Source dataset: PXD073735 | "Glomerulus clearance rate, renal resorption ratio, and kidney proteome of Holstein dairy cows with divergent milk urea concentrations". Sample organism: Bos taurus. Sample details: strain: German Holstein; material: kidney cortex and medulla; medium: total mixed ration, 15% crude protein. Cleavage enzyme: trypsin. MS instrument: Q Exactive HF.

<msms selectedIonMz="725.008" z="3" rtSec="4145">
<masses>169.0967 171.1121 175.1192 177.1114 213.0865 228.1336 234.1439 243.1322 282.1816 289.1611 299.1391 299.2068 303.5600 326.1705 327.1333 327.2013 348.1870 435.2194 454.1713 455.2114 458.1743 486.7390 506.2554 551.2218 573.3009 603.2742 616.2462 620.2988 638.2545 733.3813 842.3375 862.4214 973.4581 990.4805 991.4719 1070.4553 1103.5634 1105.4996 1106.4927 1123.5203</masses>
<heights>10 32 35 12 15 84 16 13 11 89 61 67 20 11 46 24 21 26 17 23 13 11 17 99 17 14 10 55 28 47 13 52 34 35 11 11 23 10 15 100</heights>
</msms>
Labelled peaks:
ion	m/z
y2	234.14
a2	299.14
int PDL	326.17
b2	327.13
y3	348.19
y4	435.22
int PDLE	455.21
b3	458.17
y9-H2O^2	486.74
y5	506.26
y6-NH3	603.27
b5	616.25
y6	620.30
y7	733.38
y8	862.42
y9-NH3	973.46
y9	990.48
b9	1070.46
y10	1103.56
Sequences that fit: {"YYMASPDLEIQEINASNSK": "almost certain"}
Modified residues: none | Elemental formula: C94H145N23O34S | Theoretical neutral mass: 2172.0045 Da | Cleavages seen: 12 of 18 | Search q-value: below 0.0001 | Protein match: Protein-serine/threonine kinase (PDK2, Q29RH8) | Position in protein: 247-265 | Species: Bos taurus | Precursor neutral mass: 2172.002 Da | Stretches of unproven order: A4-S5, P6-E9, S18-K19